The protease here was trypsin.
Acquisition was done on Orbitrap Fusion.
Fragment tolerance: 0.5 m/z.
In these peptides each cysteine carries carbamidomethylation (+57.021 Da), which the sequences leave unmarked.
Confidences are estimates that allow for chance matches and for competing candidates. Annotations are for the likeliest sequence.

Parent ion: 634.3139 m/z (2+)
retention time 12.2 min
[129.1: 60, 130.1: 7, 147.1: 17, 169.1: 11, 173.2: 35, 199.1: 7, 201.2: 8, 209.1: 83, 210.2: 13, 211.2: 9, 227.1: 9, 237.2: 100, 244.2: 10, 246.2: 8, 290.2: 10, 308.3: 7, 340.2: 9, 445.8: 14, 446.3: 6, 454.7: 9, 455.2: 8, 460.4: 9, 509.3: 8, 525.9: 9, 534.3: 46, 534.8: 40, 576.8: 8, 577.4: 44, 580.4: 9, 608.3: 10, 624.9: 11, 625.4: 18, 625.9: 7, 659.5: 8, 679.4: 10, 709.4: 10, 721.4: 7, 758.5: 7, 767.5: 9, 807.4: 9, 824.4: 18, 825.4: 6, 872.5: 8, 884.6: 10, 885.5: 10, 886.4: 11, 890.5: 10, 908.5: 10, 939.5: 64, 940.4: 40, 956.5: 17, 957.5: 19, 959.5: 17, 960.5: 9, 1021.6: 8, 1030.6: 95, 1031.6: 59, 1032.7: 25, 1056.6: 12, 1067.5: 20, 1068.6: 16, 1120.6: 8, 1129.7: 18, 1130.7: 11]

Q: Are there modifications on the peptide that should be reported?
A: Modifications to report: none.

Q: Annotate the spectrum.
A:
173.2	a2
201.2	b2
534.3	y8++
580.4	y4
625.4	parent-H2O++
709.4	y5
807.4	y6-NH3
824.4	y6
825.4	y6 13C
939.5	y7
940.4	y7 13C
1067.5	y8
1068.6	y8 13C

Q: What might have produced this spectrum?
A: SLKDDEEIYR (confident, 99%)

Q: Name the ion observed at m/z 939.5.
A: Ion y7 is the peak at m/z 939.5: the last 7 residues (DDEEIYR), charge 1+.